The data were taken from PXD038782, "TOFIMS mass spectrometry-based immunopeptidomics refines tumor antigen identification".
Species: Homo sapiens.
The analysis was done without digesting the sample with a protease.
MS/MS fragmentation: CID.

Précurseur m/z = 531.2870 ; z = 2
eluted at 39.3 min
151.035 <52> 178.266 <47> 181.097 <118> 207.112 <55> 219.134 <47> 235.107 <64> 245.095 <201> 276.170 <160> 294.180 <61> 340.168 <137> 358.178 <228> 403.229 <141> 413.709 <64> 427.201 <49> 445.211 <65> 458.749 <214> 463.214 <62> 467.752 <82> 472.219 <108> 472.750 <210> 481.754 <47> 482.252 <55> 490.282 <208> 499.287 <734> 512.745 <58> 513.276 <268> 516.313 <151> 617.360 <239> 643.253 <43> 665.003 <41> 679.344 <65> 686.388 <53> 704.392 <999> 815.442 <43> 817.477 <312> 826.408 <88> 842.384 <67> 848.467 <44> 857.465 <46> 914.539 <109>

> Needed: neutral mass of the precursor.
Result 1060.559 Da; calc: (m/z − 1.00728) × 2.

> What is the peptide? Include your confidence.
{"M[Oxidation]PLSTIREV": 0.99}

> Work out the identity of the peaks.
y6	704.392
y4-NH3	499.287
y7	817.477
y5	617.360
b3	358.178
b8++	472.750
b2	245.095
y4	516.313
y3	403.229
b3-H2O	340.168
b2-CH4SO	181.097
b4	445.211
b3-CH4SO	294.180
y6-H2O	686.388
b4-H2O	427.201
b7	815.442

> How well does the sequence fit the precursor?
The calculated m/z equals 531.2866; accordingly, the error equals +0.7 ppm.